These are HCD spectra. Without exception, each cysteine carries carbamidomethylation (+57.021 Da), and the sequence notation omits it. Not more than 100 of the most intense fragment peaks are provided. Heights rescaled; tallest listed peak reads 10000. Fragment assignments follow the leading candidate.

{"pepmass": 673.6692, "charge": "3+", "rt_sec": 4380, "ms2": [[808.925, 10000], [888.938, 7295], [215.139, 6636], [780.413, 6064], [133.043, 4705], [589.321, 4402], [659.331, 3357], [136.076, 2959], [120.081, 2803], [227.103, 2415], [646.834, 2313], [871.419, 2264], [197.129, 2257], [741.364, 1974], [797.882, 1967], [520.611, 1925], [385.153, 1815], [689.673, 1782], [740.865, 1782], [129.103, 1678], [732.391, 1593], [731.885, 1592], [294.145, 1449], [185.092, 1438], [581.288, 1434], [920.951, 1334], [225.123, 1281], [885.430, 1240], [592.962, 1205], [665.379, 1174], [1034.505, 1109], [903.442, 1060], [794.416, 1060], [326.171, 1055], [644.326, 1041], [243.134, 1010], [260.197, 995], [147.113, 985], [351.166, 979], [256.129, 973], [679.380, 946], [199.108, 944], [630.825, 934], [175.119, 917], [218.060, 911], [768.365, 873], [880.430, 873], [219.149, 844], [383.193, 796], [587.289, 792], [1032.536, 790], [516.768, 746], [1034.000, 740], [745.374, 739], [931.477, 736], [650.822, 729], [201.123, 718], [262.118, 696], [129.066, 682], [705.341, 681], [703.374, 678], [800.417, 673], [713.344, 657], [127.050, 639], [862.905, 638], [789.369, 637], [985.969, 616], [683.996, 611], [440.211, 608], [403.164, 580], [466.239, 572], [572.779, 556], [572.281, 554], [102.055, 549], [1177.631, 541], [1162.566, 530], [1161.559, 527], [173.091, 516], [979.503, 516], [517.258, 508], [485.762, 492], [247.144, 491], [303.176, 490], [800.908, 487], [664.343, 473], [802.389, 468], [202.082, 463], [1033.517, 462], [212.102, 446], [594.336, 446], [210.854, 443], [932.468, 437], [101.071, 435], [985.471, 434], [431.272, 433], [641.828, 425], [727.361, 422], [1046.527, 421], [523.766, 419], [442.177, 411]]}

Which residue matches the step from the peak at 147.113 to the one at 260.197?
For a gap of 113.084, the match is leucine or isoleucine (L/I), with residue mass 113.084.

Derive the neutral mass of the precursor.
Neutral mass: 2017.986 Da; formula: (m/z − 1.00728) × 3.

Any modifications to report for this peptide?
No modifications to list.

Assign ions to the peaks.
* 147.113 = y(1) +K
* 260.197 = y(2) +L
* 679.380 = y(5) +YQQ
* 1177.631 = y(9)
* 589.321 = y(9)++
* 646.834 = y(10)++ +D
* 703.374 = y(11)++ +I
* 731.885 = y(12)++ +G
* 780.413 = y(13)++ +P
* 808.925 = y(14)++ +G
* 888.938 = y(15)++ +C
* 592.962 = y(15)+++
* 243.134 = b(2) +EI
* 403.164 = b(3) +C
* 129.103 = y(1)-H2O
* 800.417 = y(14)-NH3++
* 880.430 = y(15)-NH3++
* 225.123 = b(2)-H2O
* 385.153 = b(3)-H2O
* 442.177 = b(4)-H2O
* 102.055 = a(1)
* 215.139 = a(2)
* 212.102 = internal GPG
* 218.060 = internal CG
* 383.193 = internal PGID
* 101.071 = imm(Q)
* 133.043 = imm(C(cam))
* 136.076 = imm(Y)
* 732.391 = y(12)++ iso1

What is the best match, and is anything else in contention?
{"EICGPGIDIRNDYQQLK": 0.99}